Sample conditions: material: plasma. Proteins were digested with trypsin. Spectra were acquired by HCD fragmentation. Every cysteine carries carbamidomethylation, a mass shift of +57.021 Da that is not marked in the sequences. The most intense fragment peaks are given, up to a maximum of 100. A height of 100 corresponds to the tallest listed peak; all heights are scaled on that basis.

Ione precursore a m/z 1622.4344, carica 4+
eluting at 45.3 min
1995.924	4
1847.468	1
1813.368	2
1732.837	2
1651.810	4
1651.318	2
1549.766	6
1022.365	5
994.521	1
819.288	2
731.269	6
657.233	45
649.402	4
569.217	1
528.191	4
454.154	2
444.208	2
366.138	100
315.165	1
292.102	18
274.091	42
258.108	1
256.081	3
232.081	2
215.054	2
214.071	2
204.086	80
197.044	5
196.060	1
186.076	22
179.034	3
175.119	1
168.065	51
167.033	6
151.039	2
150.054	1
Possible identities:
1. SVQEIQATFFYFTPNKTEDTIFLR plus an N-glycan near 3591 Da; its composition is open: fairly confident
Observed mass: 6485.708 Da
Peak assignments: 168.065 -> oxonium HexNAc-2H2O; 175.119 -> y1; 186.076 -> oxonium HexNAc-H2O; 204.086 -> oxonium HexNAc; 258.108 -> int QE; 274.091 -> oxonium NeuAc-H2O; 292.102 -> oxonium NeuAc; 315.165 -> b3; 366.138 -> oxonium HexHexNAc; 444.208 -> b4; 528.191 -> oxonium Hex2HexNAc; 649.402 -> y5; 657.233 -> oxonium HexHexNAcNeuAc; 994.521 -> y8; 1549.766 -> Y1^2; 1651.318 -> Y2^2; 1651.810 -> Y2^2 iso1; 1813.368 -> Y4^2